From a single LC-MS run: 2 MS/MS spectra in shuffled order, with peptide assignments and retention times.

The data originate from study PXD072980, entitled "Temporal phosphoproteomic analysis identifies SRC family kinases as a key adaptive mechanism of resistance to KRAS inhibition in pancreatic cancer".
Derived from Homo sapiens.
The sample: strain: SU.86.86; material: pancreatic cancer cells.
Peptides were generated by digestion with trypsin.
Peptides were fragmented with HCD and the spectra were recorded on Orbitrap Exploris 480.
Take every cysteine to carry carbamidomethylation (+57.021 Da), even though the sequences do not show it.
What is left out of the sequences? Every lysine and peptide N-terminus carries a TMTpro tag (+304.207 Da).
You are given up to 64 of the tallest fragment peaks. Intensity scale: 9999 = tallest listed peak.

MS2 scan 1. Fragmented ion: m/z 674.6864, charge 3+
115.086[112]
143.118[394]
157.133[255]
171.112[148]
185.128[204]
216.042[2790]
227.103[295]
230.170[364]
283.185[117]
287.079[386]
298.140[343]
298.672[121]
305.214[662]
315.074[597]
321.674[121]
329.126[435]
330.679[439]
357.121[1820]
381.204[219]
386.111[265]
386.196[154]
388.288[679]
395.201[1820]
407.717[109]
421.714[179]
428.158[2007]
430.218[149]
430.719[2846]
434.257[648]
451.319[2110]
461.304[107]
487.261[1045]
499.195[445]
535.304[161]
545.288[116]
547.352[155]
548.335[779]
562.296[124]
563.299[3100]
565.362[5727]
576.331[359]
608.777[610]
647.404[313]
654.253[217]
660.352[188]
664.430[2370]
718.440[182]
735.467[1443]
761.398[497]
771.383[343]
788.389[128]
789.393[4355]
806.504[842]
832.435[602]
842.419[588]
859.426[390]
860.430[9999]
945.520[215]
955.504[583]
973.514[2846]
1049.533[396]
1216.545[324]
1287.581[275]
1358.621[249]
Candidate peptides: {"EEPEALY(ph)AAVNK": 0.99}
Fragment assignments:
115.086[112] ?
143.118[394] int AV-CO
157.133[255] int AL-CO
171.112[148] int AV
185.128[204] int AL
216.042[2790] Imm-Y(ph)
227.103[295] int EP
230.170[364] ?
283.185[117] y2^2+
287.079[386] int Y(ph)A-CO
298.140[343] int PEA
298.672[121] ?
305.214[662] whole tag
315.074[597] int Y(ph)A
321.674[121] ?
329.126[435] int LY(ph)-CO
330.679[439] ?
357.121[1820] int LY(ph)
381.204[219] ?
386.111[265] int Y(ph)AA
386.196[154] ?
388.288[679] ?
395.201[1820] ?
407.717[109] ?
421.714[179] ?
428.158[2007] int ALY(ph)
430.218[149] ?
430.719[2846] ?
434.257[648] b1
451.319[2110] y1
461.304[107] ?
487.261[1045] ?
499.195[445] int ALY(ph)A
535.304[161] a2
545.288[116] b2-H2O
547.352[155] y2-H2O
548.335[779] y2-NH3
562.296[124] ?
563.299[3100] b2
565.362[5727] y2
576.331[359] ?
608.777[610] ?
647.404[313] y3-NH3
654.253[217] int PEALY(ph)
660.352[188] b3
664.430[2370] y3
718.440[182] y4-NH3
735.467[1443] y4
761.398[497] a4
771.383[343] b4-H2O
788.389[128] ?
789.393[4355] b4
806.504[842] y5
832.435[602] a5
842.419[588] b5-H2O
859.426[390] ?
860.430[9999] b5
945.520[215] a6
955.504[583] b6-H2O
973.514[2846] b6
1049.533[396] y6
1216.545[324] b7
1287.581[275] b8
1358.621[249] b9
Elution time: 83.1 minutes

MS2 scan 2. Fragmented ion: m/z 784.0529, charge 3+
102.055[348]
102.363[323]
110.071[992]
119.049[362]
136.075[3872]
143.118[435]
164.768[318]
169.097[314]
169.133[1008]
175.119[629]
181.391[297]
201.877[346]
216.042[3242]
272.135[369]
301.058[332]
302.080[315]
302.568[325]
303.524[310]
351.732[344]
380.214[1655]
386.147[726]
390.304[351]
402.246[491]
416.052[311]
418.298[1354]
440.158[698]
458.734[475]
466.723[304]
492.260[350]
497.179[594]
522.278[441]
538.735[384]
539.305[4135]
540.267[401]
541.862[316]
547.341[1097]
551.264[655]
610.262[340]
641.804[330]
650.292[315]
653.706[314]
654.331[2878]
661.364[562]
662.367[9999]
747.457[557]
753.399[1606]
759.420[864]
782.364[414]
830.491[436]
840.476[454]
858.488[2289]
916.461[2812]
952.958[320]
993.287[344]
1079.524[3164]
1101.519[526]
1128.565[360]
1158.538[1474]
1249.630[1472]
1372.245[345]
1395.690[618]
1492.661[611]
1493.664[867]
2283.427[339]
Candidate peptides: {"IEDPVY(ph)GIYYVDHINR": 0.99}
Fragment assignments:
102.055[348] Imm-E
102.363[323] ?
110.071[992] Imm-H
119.049[362] ?
136.075[3872] Imm-Y
143.118[435] ?
164.768[318] ?
169.097[314] ?
169.133[1008] ?
175.119[629] y1
181.391[297] ?
201.877[346] ?
216.042[3242] Imm-Y(ph)
272.135[369] y2-NH3
301.058[332] int Y(ph)G
302.080[315] ?
302.568[325] ?
303.524[310] ?
351.732[344] ?
380.214[1655] ?
386.147[726] ?
390.304[351] a1
402.246[491] y3
416.052[311] ?
418.298[1354] b1
440.158[698] int PVY(ph)
458.734[475] y7^2+
466.723[304] ?
492.260[350] ?
497.179[594] int PVY(ph)G
522.278[441] y4-NH3
538.735[384] ?
539.305[4135] y4
540.267[401] y8^2+
541.862[316] ?
547.341[1097] b2
551.264[655] ?
610.262[340] int PVY(ph)GI
641.804[330] ?
650.292[315] ?
653.706[314] ?
654.331[2878] y5
661.364[562] ?
662.367[9999] b3
747.457[557] ?
753.399[1606] y6
759.420[864] b4
782.364[414] ?
830.491[436] a5
840.476[454] b5-H2O
858.488[2289] b5
916.461[2812] y7
952.958[320] ?
993.287[344] ?
1079.524[3164] y8
1101.519[526] b6
1128.565[360] ?
1158.538[1474] b7
1249.630[1472] y10
1372.245[345] ?
1395.690[618] ?
1492.661[611] y11
1493.664[867] y11 M+1
2283.427[339] ?
Elution time: 111.4 minutes